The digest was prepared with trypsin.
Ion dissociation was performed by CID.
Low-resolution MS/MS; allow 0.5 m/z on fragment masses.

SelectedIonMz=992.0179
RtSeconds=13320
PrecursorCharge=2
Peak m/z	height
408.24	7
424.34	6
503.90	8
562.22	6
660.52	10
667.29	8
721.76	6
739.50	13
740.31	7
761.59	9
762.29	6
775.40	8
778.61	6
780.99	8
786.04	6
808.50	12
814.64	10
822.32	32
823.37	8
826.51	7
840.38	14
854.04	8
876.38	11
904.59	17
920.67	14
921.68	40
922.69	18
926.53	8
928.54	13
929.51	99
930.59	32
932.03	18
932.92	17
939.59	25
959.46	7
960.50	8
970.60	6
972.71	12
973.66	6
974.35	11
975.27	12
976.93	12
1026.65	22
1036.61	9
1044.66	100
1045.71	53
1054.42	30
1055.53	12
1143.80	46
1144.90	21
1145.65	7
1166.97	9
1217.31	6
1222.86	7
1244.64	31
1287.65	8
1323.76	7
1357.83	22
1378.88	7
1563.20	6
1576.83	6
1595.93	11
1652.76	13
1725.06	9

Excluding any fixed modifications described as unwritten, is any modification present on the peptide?
No, there is none to report.

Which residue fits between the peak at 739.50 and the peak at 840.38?
The gap is 100.88, which matches threonine (T), residue mass 101.05.

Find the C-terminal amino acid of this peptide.
Arginine (R).

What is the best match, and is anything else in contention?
{"LYFSDLTVDPATGTITLR": "confident, 99%"}

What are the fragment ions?
y(6) (660.52), y(7) (761.59), y(9) (929.51), y(10) (1044.66), y(11) (1143.80), y(12) (1244.64), y(13) (1357.83), y(16)²⁺ (854.04), b(3) (424.34), b(6) (739.50), b(7) (840.38), b(8) (939.59), b(9) (1054.42), b(11) (1222.86), b(12) (1323.76), y(8)-H2O (814.64), y(17)-H2O²⁺ (926.53), b(7)-H2O (822.32), b(8)-H2O (921.68), b(9)-H2O (1036.61), b(15)-H2O (1576.83), y(10)-H2O or a(9) (1026.65), b(6)+i (740.31), b(7)-H2O+i (823.37), b(8)-H2O+i (922.69), y(9)+i (930.59), y(10)+i (1045.71), b(9)+i (1055.53), y(11)+i (1144.90)

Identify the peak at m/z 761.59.
m/z 761.59 is due to y(7), that is, the last 7 residues (TGTITLR), charge 1+.

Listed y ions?
y6, y7, y9, y10, y11, y12, y13 and y16.

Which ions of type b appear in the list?
b3, b6, b7, b8, b9, b11 and b12.